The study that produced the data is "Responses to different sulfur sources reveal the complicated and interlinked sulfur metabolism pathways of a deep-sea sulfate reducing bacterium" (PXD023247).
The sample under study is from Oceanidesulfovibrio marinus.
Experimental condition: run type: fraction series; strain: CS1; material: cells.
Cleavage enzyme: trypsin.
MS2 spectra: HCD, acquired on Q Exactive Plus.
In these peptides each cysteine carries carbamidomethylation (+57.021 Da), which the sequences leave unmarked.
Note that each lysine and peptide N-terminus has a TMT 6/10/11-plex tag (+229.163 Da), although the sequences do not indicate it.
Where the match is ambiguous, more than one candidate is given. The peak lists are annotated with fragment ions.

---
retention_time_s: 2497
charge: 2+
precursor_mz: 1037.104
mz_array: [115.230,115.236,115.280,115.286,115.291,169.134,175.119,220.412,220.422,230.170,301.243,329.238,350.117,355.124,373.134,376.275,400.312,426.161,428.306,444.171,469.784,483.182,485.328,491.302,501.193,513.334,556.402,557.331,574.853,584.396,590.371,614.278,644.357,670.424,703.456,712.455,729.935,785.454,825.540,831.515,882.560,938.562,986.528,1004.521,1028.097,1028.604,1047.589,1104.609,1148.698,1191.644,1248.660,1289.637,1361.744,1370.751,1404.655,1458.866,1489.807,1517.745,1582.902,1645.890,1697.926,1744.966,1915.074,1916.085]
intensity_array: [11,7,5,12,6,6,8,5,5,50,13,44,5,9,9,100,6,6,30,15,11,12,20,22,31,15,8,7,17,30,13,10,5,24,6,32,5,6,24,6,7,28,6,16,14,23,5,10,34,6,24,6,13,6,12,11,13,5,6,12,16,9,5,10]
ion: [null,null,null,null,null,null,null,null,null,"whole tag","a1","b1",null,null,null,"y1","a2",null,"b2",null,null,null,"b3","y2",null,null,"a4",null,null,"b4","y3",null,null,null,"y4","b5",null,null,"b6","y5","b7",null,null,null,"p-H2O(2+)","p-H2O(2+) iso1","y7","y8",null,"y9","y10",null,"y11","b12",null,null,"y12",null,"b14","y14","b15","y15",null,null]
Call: VVGVQLGSGSEQLVDK 0.99
PTMs: only the fixed ones
Formula: C85[13C]8H159N21[15N]2O29
Share of listed intensity explained: 60%
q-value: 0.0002
From protein: Amino acid ABC transporter substrate-binding protein (E8L03_01745, A0ABX6NAW2)
Residues: 147-162
Neutral mass: 2072.193 Da
Likely interfering peptide: GAAGASWGVTSDDLPATLR [z=2] - y1 175.12, b6 644.36, y6 670.42, y7 785.45, b9 986.53, b12 1289.64, b13 1404.66, b14 1517.75